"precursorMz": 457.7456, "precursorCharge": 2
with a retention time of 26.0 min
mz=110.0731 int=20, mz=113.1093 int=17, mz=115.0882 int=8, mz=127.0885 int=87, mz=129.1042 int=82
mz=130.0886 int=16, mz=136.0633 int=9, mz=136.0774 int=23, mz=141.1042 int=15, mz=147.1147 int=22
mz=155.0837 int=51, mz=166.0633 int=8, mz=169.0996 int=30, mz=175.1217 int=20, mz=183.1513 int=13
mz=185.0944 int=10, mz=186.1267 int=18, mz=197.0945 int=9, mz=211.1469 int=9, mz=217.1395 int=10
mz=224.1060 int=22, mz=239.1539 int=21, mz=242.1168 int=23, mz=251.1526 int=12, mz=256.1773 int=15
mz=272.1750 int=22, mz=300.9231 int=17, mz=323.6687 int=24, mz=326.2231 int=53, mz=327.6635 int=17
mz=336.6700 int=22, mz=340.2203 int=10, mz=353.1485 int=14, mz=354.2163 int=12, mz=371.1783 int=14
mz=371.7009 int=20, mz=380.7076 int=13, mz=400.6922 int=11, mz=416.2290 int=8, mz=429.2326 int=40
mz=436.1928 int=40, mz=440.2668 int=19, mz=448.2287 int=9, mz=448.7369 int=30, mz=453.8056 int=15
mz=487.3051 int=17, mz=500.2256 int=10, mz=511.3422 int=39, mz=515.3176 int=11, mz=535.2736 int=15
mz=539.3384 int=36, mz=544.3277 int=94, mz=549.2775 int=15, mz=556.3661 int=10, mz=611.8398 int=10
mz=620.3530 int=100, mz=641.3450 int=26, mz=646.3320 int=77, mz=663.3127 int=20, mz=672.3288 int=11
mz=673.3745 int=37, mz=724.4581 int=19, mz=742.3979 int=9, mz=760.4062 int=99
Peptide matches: {"GPSEGSKPR": "secure, 99%"}
Mods: none; Molecular formula: C37H63N13O14; Calculated mass: 913.4617 Da; Bonds covered: 7 of 8; Measured neutral mass: 913.477 Da; Order taken from the database: S6-K7
Peaks accounted for:
127.0885: a2
155.0837: b2
175.1217: y1
224.1060: b3-H2O
242.1168: b3
272.1750: y2
353.1485: b4-H2O
371.7009: y7-H2O²⁺
380.7076: y7²⁺
429.2326: y8²⁺
448.7369: p-H2O²⁺
487.3051: y4
544.3277: y5
673.3745: y6
742.3979: y7-H2O
760.4062: y7

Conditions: Sample conditions: material: bacterial cells; medium: meat simulation medium; time: exponential growth phase. The enzyme used for digestion was trypsin. Mass spectrometer Q Exactive HF-X, fragmentation HCD.